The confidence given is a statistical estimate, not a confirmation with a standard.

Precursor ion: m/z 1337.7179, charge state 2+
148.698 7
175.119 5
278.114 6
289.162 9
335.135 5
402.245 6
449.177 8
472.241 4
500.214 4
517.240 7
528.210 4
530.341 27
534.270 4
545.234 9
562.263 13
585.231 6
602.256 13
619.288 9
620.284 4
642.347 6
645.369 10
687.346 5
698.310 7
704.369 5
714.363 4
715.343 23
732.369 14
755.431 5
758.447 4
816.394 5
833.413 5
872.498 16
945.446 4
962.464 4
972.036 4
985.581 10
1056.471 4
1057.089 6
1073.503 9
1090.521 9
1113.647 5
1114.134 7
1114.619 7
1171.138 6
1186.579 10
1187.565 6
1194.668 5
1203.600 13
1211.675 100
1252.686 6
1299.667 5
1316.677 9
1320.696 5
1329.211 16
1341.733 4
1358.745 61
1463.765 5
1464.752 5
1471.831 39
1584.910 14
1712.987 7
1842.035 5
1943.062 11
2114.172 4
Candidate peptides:
  GNYNLGITEQIIFPEINIDKINR (confidence 99%)
Modifications: none
Error: +3.2 ppm
Intensity explained: 85%
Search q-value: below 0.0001
Protein's organism: Cellulophaga lytica
Order taken from the database: G1-Y3
Annotation:
175.12  y1
289.16  y2
402.25  y3
530.34  y4
645.37  y5
758.45  y6
872.50  y7
985.58  y8
1114.62  y9
1211.68  y10
1358.75  y11
1471.83  y12
1584.91  y13
1712.99  y14
1842.04  y15
1943.06  y16
972.04  y16²⁺
1057.09  y18²⁺
1113.65  y19²⁺
335.14  b3
449.18  b4
562.26  b5
619.29  b6
732.37  b7
833.41  b8
962.46  b9
1090.52  b10
1203.60  b11
1316.68  b12
1463.77  b13
1194.67  y10-NH3
1341.73  y11-NH3
545.23  b5-NH3
602.26  b6-NH3
714.36  b7-H2O
715.34  b7-NH3
816.39  b8-NH3
945.45  b9-NH3
1073.50  b10-NH3
1186.58  b11-NH3
1299.67  b12-NH3
534.27  a5
704.37  a7
1329.21  prec-NH3²⁺
278.11  NY internal
472.24  ITEQ internal

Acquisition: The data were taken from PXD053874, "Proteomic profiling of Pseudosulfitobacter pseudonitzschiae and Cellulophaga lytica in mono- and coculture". Organisms in this study: Cellulophaga lytica and Pseudosulfitobacter pseudonitzschiae. Experimental condition: material: cells from agar colonies; medium: RMAR agar (1.2% agar). Proteolysis: trypsin. The spectra come from Orbitrap Exploris 480, and fragmentation was by HCD.